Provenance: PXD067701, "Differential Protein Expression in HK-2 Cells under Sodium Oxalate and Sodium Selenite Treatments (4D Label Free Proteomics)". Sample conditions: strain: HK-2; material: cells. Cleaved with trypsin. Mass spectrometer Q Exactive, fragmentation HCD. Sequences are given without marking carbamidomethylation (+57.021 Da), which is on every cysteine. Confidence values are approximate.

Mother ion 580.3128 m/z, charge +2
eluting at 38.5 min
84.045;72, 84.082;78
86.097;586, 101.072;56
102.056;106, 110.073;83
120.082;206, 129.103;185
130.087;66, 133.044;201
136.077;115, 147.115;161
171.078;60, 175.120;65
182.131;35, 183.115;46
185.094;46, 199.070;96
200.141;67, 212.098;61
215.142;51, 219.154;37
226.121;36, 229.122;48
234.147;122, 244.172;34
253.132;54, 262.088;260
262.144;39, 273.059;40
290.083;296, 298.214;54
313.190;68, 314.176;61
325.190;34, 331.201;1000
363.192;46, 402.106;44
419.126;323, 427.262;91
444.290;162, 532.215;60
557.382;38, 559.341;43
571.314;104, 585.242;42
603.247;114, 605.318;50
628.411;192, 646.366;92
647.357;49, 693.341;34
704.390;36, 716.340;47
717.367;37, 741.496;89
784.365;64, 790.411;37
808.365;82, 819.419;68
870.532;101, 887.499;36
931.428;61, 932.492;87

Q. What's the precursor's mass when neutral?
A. The m/z less the proton mass (1.00728), all multiplied by 2, is 1158.611 Da.

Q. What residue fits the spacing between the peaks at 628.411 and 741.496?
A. The gap amounts to 113.085; the matching residue is leucine or isoleucine (L/I) at residue mass 113.084.

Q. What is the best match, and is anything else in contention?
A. CEEIAIIPSK - almost certain, 99%

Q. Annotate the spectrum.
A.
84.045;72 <imm(E-H2O)>, 84.082;78 <imm(K-NH3)>
86.097;586 <imm(L/I)>, 101.072;56 <n/a>
102.056;106 <imm(E)>, 110.073;83 <n/a>
120.082;206 <n/a>, 129.103;185 <y(1)-H2O>
130.087;66 <y(1)-NH3>, 133.044;201 <a(1)>
136.077;115 <n/a>, 147.115;161 <y(1)>
171.078;60 <n/a>, 175.120;65 <n/a>
182.131;35 <n/a>, 183.115;46 <n/a>
185.094;46 <int(PS)>, 199.070;96 <n/a>
200.141;67 <n/a>, 212.098;61 <n/a>
215.142;51 <n/a>, 219.154;37 <n/a>
226.121;36 <n/a>, 229.122;48 <n/a>
234.147;122 <y(2)>, 244.172;34 <n/a>
253.132;54 <n/a>, 262.088;260 <a(2)>
262.144;39 <n/a>, 273.059;40 <n/a>
290.083;296 <b(2)>, 298.214;54 <int(IAI)>
313.190;68 <y(3)-H2O>, 314.176;61 <y(3)-NH3>
325.190;34 <n/a>, 331.201;1000 <y(3)>
363.192;46 <n/a>, 402.106;44 <n/a>
419.126;323 <b(3)>, 427.262;91 <y(4)-NH3>
444.290;162 <y(4)>, 532.215;60 <b(4)>
557.382;38 <n/a>, 559.341;43 <n/a>
571.314;104 <p-H2O++>, 585.242;42 <b(5)-H2O>
603.247;114 <b(5)>, 605.318;50 <n/a>
628.411;192 <y(6)>, 646.366;92 <n/a>
647.357;49 <n/a>, 693.341;34 <n/a>
704.390;36 <n/a>, 716.340;47 <b(6)>
717.367;37 <n/a>, 741.496;89 <y(7)>
784.365;64 <n/a>, 790.411;37 <n/a>
808.365;82 <n/a>, 819.419;68 <n/a>
870.532;101 <y(8)>, 887.499;36 <n/a>
931.428;61 <n/a>, 932.492;87 <n/a>

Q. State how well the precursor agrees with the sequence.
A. The computed m/z is 580.3050; the error is therefore +13.4 ppm.

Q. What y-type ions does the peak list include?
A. y1, y2, y3, y4, y6, y7 and y8.